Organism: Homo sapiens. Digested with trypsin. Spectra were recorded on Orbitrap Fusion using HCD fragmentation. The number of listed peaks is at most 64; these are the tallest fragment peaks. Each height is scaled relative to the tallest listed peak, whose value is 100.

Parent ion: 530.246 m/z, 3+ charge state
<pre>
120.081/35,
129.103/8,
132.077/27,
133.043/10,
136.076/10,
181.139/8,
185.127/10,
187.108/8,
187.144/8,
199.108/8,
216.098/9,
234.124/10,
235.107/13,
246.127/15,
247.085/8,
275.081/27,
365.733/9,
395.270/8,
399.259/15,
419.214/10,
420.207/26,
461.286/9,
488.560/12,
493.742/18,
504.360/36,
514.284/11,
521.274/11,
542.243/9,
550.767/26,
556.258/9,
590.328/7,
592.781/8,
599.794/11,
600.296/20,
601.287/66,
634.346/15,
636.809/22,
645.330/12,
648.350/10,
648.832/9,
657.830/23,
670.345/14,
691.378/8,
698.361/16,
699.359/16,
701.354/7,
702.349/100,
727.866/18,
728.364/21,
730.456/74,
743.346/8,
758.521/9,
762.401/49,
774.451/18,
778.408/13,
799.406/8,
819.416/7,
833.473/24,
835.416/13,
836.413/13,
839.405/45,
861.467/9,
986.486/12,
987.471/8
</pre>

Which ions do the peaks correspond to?
120.081 (imm. F) | 133.043 (imm. C(cam)) | 185.127 (y(1)) | 216.098 (internal TN) | 247.085 (a(2)) | 275.081 (b(2)) | 399.259 (y(3)) | 420.207 (y(7)++) | 493.742 (y(8)++) | 514.284 (y(4)) | 550.767 (y(9)++) | 592.781 (y(10)-NH3++) | 601.287 (y(10)++) | 645.330 (y(5)) | 657.830 (y(11)++) | 702.349 (y(6)) | 839.405 (y(7)) | 986.486 (y(8))

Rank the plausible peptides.
1) NC[+57.0215]LTNFHGMDLTR[+10.0083] 99%

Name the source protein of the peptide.
Small ribosomal subunit protein eS1 (RPS3A, P61247), residues 95 to 107.